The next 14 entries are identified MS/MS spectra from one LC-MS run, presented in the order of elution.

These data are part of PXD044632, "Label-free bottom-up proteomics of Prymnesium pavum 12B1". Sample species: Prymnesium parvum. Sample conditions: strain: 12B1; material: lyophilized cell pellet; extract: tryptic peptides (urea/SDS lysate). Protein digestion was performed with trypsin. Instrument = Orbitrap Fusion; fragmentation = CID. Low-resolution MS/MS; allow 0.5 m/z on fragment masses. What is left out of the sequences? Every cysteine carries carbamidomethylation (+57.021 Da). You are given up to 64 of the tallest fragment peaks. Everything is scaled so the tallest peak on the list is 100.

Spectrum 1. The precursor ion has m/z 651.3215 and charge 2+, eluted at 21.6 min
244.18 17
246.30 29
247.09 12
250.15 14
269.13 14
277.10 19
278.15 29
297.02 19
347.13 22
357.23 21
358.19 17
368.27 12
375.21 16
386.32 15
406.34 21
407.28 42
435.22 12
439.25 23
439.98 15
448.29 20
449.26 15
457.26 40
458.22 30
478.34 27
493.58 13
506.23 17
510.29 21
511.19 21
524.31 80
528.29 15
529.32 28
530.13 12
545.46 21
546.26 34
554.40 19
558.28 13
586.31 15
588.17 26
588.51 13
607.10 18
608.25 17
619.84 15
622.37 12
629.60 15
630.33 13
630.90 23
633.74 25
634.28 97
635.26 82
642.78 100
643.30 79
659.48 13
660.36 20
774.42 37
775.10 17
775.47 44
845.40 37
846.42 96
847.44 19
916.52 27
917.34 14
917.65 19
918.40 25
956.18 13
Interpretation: AATAAAADNPTTAR [0.99]
Interpreted peaks:
  246.30 y2+
  347.13 y3+
  448.29 y4+
  545.46 y5+
  659.48 y6+
  774.42 y7+
  845.40 y8+
  916.52 y9+
  244.18 b3+
  386.32 b5+
  457.26 b6+
  528.29 b7+
  643.30 b8+
  368.27 b5-H2O+
  439.25 b6-H2O+
  510.29 b7-H2O+
  917.34 y9+ isotope

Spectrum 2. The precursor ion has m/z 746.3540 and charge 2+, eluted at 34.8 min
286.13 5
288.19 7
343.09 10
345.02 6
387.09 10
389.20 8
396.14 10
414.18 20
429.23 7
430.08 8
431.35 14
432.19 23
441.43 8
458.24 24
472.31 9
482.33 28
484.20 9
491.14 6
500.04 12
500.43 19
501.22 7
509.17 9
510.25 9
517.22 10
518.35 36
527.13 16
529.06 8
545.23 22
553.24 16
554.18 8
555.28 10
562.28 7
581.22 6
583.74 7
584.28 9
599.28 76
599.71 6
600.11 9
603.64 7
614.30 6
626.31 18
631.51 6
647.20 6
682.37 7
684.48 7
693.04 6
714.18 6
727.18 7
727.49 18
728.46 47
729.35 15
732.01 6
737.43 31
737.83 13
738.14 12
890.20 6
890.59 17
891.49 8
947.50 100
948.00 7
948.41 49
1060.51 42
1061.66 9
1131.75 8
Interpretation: SGSEAIGYTAAEHAK [0.99]
Interpreted peaks:
  484.20 y4+
  555.28 y5+
  626.31 y6+
  727.49 y7+
  890.59 y8+
  947.50 y9+
  1060.51 y10+
  432.19 b5+
  545.23 b6+
  343.09 b4-H2O+
  414.18 b5-H2O+
  584.28 b7-H2O+
  517.22 a6+
  737.43 p-H2O++
  891.49 y8+ isotope
  1061.66 y10+ isotope

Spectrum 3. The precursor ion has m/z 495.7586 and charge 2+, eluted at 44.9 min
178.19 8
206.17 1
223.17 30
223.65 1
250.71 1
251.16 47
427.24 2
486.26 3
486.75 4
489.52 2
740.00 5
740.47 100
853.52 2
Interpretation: HIPYTGFR [0.90]
Interpreted peaks:
  740.47 y6+
  251.16 b2+
  223.17 a2+
  486.75 p-H2O++

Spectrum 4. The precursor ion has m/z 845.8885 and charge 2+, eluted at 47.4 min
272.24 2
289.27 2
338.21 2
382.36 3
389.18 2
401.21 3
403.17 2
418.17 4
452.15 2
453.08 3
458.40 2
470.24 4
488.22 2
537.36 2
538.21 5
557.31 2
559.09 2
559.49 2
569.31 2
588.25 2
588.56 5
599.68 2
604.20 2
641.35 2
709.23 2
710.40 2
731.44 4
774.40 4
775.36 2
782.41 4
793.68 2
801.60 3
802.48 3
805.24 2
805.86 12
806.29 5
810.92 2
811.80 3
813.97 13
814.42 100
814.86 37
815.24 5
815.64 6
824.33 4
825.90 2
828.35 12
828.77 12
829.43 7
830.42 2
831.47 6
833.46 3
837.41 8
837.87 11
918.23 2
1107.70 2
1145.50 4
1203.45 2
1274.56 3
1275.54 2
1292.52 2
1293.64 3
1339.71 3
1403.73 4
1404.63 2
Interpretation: RLEANGM[+15.9949]ENIEENR [0.90]
Interpreted peaks:
  289.27 y2+
  418.17 y3+
  774.40 y6+
  1292.52 y11+
  470.24 b4+
  641.35 b6+
  272.24 y2-NH3+
  401.21 y3-NH3+
  1203.45 y10-H2O+
  1274.56 y11-H2O+
  382.36 b3-NH3+
  453.08 b4-NH3+
  837.87 p-NH3++
  775.36 y6+ isotope

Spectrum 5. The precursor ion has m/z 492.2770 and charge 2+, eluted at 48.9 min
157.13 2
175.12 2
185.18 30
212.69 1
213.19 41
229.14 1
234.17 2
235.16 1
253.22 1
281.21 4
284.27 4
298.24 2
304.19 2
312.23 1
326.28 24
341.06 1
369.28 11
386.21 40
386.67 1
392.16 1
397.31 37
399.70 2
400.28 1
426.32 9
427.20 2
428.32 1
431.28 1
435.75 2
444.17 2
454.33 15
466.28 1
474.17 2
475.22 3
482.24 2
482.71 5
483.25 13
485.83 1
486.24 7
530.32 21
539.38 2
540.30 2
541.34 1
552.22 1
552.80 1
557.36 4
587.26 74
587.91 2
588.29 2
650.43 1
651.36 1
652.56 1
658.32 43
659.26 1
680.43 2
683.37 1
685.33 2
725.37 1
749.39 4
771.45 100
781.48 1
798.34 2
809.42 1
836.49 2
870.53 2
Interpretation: LVLAGPEER [0.99]
Interpreted peaks:
  175.12 y1+
  304.19 y2+
  530.32 y4+
  587.26 y5+
  658.32 y6+
  771.45 y7+
  386.21 y7++
  435.75 y8++
  213.19 b2+
  326.28 b3+
  397.31 b4+
  454.33 b5+
  157.13 y1-H2O+
  185.18 a2+
  298.24 a3+
  369.28 a4+
  426.32 a5+
  483.25 p-H2O++
  659.26 y6+ isotope

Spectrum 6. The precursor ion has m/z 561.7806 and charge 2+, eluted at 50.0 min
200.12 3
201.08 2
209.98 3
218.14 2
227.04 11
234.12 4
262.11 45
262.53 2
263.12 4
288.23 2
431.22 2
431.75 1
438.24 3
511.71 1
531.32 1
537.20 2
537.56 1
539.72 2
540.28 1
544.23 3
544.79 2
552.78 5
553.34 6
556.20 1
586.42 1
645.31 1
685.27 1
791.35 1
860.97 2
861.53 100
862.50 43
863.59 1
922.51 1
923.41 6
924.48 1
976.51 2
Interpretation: TCPNIVGYAK [0.99]
Interpreted peaks:
  218.14 y2+
  438.24 y4+
  537.20 y5+
  861.53 y8+
  431.22 y8++
  262.11 b2+
  976.51 b9+
  200.12 y2-H2O+
  234.12 a2+
  552.78 p-H2O++
  862.50 y8+ isotope

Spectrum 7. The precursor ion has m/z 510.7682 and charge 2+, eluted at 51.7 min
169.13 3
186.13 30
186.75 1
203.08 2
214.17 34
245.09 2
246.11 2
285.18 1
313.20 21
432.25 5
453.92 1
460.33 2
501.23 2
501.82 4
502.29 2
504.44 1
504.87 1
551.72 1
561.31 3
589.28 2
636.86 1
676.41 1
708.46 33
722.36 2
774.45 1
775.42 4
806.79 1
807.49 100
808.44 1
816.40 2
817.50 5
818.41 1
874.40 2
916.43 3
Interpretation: NVVFEGEVK [0.99]
Interpreted peaks:
  708.46 y6+
  807.49 y7+
  214.17 b2+
  313.20 b3+
  589.28 b5+
  775.42 b7+
  874.40 b8+
  186.13 a2+
  501.82 p-H2O++
  808.44 y7+ isotope

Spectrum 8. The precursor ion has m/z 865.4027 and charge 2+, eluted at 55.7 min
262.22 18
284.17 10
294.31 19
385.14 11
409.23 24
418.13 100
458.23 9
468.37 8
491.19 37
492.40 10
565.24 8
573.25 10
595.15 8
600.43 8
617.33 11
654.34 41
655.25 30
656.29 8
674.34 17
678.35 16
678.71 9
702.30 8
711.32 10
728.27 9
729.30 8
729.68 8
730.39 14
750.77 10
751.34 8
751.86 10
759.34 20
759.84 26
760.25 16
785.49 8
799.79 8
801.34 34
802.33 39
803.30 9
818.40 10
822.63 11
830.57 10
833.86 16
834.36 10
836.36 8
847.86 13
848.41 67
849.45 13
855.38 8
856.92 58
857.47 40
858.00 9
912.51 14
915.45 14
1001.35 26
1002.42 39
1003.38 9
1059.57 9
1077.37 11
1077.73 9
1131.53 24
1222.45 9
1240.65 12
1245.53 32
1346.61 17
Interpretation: IVTATNESLM[+15.9949]YGGDSR [0.99]
Interpreted peaks:
  262.22 y2+
  491.19 y5+
  654.34 y6+
  801.34 y7+
  1001.35 y9+
  759.34 y14++
  385.14 b4+
  600.43 b6+
  799.79 y15-H2O++
  468.37 b5-H2O+
  711.32 b7-H2O+
  912.51 b9-NH3+
  1059.57 b10-NH3+

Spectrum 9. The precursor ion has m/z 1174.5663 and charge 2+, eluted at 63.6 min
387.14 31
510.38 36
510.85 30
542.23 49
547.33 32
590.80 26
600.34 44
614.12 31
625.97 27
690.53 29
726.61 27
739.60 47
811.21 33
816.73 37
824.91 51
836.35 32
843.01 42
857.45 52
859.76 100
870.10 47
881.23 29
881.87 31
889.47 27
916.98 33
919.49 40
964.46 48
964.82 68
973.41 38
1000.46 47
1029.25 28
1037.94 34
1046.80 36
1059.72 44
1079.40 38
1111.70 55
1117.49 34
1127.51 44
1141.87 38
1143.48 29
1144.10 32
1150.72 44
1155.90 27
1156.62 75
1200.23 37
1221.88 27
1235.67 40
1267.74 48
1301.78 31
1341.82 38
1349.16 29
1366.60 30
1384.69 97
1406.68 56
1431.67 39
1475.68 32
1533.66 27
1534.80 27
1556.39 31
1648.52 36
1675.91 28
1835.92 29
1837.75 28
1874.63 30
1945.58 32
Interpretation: GAVEAEGEAGAGGAADAPPPAEAAAIK [0.90]
Interpreted peaks:
  964.82 y10+
  1150.72 y12+
  1221.88 y13+
  1406.68 y16+
  739.60 y17++
  614.12 b7+
  1127.51 b14+
  1384.69 b17+
  1675.91 b20+
  1366.60 b17-H2O+

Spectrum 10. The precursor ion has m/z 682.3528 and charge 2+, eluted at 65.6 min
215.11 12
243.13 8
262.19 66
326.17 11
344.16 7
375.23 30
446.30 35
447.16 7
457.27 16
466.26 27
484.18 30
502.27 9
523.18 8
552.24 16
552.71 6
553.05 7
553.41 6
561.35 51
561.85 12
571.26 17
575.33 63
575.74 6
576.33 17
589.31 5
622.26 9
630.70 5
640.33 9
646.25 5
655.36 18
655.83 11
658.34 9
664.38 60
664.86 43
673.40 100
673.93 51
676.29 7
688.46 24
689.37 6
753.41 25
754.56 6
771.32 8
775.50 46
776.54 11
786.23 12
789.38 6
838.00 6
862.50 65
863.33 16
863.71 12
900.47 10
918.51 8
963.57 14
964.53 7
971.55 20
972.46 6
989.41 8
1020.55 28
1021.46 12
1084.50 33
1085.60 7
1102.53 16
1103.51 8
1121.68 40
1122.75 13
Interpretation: ELTGTSSIEAISR [0.99]
Interpreted peaks:
  262.19 y2+
  375.23 y3+
  446.30 y4+
  575.33 y5+
  688.46 y6+
  775.50 y7+
  862.50 y8+
  963.57 y9+
  1020.55 y10+
  1121.68 y11+
  561.35 y11++
  243.13 b2+
  344.16 b3+
  502.27 b5+
  589.31 b6+
  676.29 b7+
  789.38 b8+
  918.51 b9+
  989.41 b10+
  1102.53 b11+
  326.17 b3-H2O+
  484.18 b5-H2O+
  571.26 b6-H2O+
  658.34 b7-H2O+
  771.32 b8-H2O+
  900.47 b9-H2O+
  971.55 b10-H2O+
  1084.50 b11-H2O+
  215.11 a2+
  673.40 p-H2O++
  447.16 y4+ isotope
  689.37 y6+ isotope
  776.54 y7+ isotope
  863.33 y8+ isotope
  964.53 y9+ isotope
  972.46 b10-H2O+ isotope
  1021.46 y10+ isotope
  1103.51 b11+ isotope
  1122.75 y11+ isotope

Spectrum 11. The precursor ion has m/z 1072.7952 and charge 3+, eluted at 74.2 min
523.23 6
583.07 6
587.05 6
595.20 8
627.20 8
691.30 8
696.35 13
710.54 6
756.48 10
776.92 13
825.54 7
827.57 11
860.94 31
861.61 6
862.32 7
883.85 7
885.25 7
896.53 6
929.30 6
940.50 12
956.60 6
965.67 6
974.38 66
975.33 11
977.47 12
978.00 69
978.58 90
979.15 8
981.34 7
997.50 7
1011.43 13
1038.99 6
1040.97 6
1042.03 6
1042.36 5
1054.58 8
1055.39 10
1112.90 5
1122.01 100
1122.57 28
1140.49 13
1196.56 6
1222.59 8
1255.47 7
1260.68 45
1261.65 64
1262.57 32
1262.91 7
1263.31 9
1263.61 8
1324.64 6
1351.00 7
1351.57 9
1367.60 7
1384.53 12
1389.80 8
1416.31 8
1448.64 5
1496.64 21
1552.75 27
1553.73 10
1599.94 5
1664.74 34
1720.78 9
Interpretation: AGEEEEEEAPPKAEPAPAEDEADELDFSSK [0.90]
Interpreted peaks:
  696.35 y6+
  825.54 y7+
  940.50 y8+
  1011.43 y9+
  1140.49 y10+
  1255.47 y11+
  1384.53 y12+
  1552.75 y14+
  776.92 y14++
  1720.78 y16+
  860.94 y16++
  1122.01 y21++
  1351.57 y25++
  974.38 b9+
  1367.60 b13+
  1496.64 b14+
  1664.74 b16+
  1038.99 b20++
  1196.56 b23++
  1260.68 b24++
  1448.64 b27++
  627.20 b6-H2O+
  885.25 b8-H2O+
  975.33 b9+ isotope
  1553.73 y14+ isotope

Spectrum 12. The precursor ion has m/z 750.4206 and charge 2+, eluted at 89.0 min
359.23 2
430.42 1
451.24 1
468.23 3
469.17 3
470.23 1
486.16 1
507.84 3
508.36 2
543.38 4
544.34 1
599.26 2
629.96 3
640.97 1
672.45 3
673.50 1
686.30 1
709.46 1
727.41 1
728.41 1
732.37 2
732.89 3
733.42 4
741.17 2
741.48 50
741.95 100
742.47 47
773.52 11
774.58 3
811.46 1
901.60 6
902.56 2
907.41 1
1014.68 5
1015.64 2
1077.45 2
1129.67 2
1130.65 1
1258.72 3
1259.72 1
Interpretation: QLEDLKTELAALR [0.99]
Interpreted peaks:
  359.23 y3+
  543.38 y5+
  672.45 y6+
  773.52 y7+
  901.60 y8+
  1014.68 y9+
  507.84 y9++
  1129.67 y10+
  1258.72 y11+
  629.96 y11++
  727.41 b6+
  468.23 b4-H2O+
  741.48 p-H2O++
  544.34 y5+ isotope
  673.50 y6+ isotope
  774.58 y7+ isotope
  902.56 y8+ isotope
  1015.64 y9+ isotope
  1130.65 y10+ isotope
  1259.72 y11+ isotope

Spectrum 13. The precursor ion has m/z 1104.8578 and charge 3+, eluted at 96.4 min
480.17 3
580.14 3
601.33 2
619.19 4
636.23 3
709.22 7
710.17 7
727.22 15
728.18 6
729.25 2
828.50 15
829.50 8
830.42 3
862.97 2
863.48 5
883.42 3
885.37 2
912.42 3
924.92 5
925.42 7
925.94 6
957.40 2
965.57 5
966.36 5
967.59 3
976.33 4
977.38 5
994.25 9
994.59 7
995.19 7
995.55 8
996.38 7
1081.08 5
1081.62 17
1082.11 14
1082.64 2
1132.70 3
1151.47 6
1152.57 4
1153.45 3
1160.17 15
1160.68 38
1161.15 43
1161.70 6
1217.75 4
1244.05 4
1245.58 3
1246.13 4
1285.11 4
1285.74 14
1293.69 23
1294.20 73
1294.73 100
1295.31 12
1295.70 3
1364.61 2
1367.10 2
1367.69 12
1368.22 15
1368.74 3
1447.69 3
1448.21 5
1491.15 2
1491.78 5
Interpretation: CGDSCFPGIGTPSAAASGAIAANTLHPVSEQIR [0.90]
Interpreted peaks:
  828.50 y7+
  965.57 y8+
  1293.69 y11+
  1081.08 y22++
  1160.17 y24++
  1367.69 y28++
  580.14 b5+
  727.22 b6+
  709.22 b6-H2O+
  976.33 b9-H2O+
  994.25 b9+ or y30+++
  728.18 b6+ isotope
  829.50 y7+ isotope

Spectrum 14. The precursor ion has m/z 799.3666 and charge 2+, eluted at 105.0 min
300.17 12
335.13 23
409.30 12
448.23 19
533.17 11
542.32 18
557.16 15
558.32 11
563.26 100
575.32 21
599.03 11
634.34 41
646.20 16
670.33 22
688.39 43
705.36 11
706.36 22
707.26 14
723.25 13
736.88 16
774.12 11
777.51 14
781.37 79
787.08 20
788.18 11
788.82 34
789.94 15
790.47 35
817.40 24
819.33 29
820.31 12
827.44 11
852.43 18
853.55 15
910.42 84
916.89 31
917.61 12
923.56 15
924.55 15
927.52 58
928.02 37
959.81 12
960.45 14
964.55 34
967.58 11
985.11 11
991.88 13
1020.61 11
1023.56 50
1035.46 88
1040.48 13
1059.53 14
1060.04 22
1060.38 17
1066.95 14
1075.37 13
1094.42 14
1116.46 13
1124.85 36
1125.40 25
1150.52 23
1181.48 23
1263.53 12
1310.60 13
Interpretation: GMVESAIEFADICR [0.99]
Interpreted peaks:
  335.13 y2+
  448.23 y3+
  563.26 y4+
  634.34 y5+
  781.37 y6+
  910.42 y7+
  1023.56 y8+
  1094.42 y9+
  1181.48 y10+
  1310.60 y11+
  705.36 y12++
  575.32 b6+
  688.39 b7+
  817.40 b8+
  964.55 b9+
  1035.46 b10+
  1150.52 b11+
  1263.53 b12+
  557.16 b6-H2O+
  670.33 b7-H2O+
  790.47 p-H2O++